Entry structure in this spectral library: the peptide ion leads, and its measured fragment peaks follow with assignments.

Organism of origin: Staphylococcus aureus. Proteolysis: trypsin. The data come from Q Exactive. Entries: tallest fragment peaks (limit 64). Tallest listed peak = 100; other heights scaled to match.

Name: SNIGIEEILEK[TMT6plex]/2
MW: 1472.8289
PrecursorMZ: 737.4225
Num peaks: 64
102.055 4 imm E
110.072 13
120.081 6
143.118 11 int IG-CO
157.061 7
171.113 15 int IG
174.087 6 a2+
175.119 4
185.056 8 b2-NH3+
200.140 6 int NI-CO
202.082 92 b2+
215.139 5 int IE-CO
228.135 7 int NI
230.170 47 intact tag
243.134 10 int IE
248.181 10
259.092 11 int EE
270.145 9
271.144 7
282.145 4 int GIE-H2O
285.155 5 int NIG
287.172 5 a3+
297.156 5 b3-H2O+
300.155 7 int GIE
313.151 8
315.166 13 b3+
327.166 7
337.151 5
344.194 4 a4+
354.179 9 b4-H2O+
355.161 18 b4-NH3+
367.270 60
369.261 48
371.271 46
372.189 28 b4+
376.276 86 y1+
383.229 4
429.198 8 int GIEE
440.251 7
457.278 6 a5+
468.246 6 b5-NH3+
485.272 5 b5+
487.308 6 y2-H2O+
489.360 12
505.318 68 y2+
542.281 4
597.289 5 b6-NH3+
618.402 100 y3+
636.428 8
726.331 5 b7-NH3+
731.486 50 y4+
747.464 4
764.485 4
842.518 11 y5-H2O+
847.525 4
860.529 40 y5+
930.486 9
958.479 15
971.560 13 y6-H2O+
989.572 64 y6+
1071.563 4
1102.656 13 y7+
1159.677 35 y8+
1185.607 18
Reliability: 99%

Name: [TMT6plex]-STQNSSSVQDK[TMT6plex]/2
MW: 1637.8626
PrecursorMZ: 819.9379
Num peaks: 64
173.149 5
175.156 4
186.153 3
188.159 6
229.166 2
230.113 2 int TQ
230.170 88 intact tag
289.207 9 a1+
313.243 3
317.202 21 b1+
330.270 2
374.223 3
376.275 100 y1+
390.254 7 a2+
400.239 3 b2-H2O+
418.249 17 b2+
435.276 2
491.302 20 y2+
502.282 2
518.313 8 a3+
528.298 3 b3-H2O+
546.308 19 b3+
563.335 3
601.351 2 y3-H2O+
602.334 4 y3-NH3+
619.360 29 y3+
632.355 6 a4+
660.350 20 b4+
718.429 12 y4+
719.387 7 a5+
729.371 2 b5-H2O+
747.382 16 b5+
804.932 6
805.461 16 y5+
806.417 5 a6+
816.402 3 b6-H2O+
834.414 15 b6+
892.492 16 y6+
893.448 6 a7+
903.436 7 b7-H2O+
921.445 24 b7+
979.524 18 y7+
992.520 8 a8+
1002.504 7 b8-H2O+
1020.515 20 b8+
1076.539 3 y8-NH3+
1093.568 18 y8+
1120.579 3 a9+
1148.572 15 b9+
1204.599 4 y9-NH3+
1221.626 7 y9+
1245.589 4 b10-H2O+
1263.599 52 b10+
1281.611 12
1322.675 13 y10+
1391.696 3
1409.706 16
1445.715 2
1462.731 4
1463.723 11
1480.742 36
1594.842 8
1602.846 6
1620.856 31
Reliability: 99%

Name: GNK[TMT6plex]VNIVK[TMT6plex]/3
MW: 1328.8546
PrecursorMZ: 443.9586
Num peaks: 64
110.072 3
120.081 2
144.077 2 a2+
155.045 8 b2-NH3+
155.119 3
157.134 4
158.092 4
172.072 17 b2+
175.119 15
183.113 4
185.128 2
185.165 4
200.139 17 int NI-CO
214.119 8 int VN
224.066 4
228.134 5 int NI
229.166 3
230.170 95 intact tag
248.181 4
282.181 3
288.203 22
291.166 3
313.243 12
330.270 16
343.254 4
359.213 3
359.248 2 y1-NH3+
375.271 2
376.275 75 y1+
386.260 3
427.286 3
429.338 4
433.297 4
457.333 4 y2-H2O+
471.312 9
475.344 100 y2+
485.330 3
501.335 18 a3+
529.329 70 b3+
532.273 2
545.303 2
571.377 9 int NK[TMT6plex]V
572.359 7
583.376 12
588.428 31 y3+
597.392 7
598.353 3
598.412 4
600.355 21
600.403 10 a4+
626.344 4
628.397 16 b4+
643.373 3
651.439 2
680.392 10
685.445 6 y4-NH3+
697.419 2
702.376 9
702.470 20 y4+
713.442 4
725.414 10 b5-NH3+
729.424 5
742.440 9 b5+
773.414 8
Reliability: 99%

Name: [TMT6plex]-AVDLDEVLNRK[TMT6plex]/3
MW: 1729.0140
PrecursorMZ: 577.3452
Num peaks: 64
102.055 15 imm E
110.072 7
136.076 4
173.149 3
175.119 4
188.160 5
201.123 5 int DL-CO
229.118 6 int DL
229.166 3
230.170 90 intact tag
244.149 8
245.077 6 int DE
248.181 6
266.692 3 y2++
273.212 10 a1+
301.207 25 b1+
334.196 3
372.280 5 a2+
376.276 36 y1+
400.276 16 b2+
501.314 3
515.303 62 b3+
515.349 10 y2-NH3+
568.368 3
612.369 5
628.387 17 b4+
629.393 42 y3-NH3+
630.351 5
640.361 5
646.419 4 y3+
671.428 3
725.451 5
742.412 3
742.476 32 y4-NH3+
743.414 85 b5+
759.504 9 y4+
786.451 42
829.488 4
841.545 5 y5-NH3+
844.461 9 a6+
858.470 4
858.571 47 y5+
872.455 58 b6+
943.529 3 a7+
969.604 6 y6-H2O+
971.523 18 b7+
987.614 100 y6+
1057.599 3
1084.607 4 b8+
1102.642 10 y7+
1215.725 50 y8+
1313.724 4 y9-NH3+
1330.752 18 y9+
1354.748 7 b10+
1372.763 45
1413.771 7
1415.767 10
1419.790 6
1421.784 7
1429.821 19 y10+
1500.857 19
1554.870 13
1572.893 88
1712.004 4
Reliability: 99%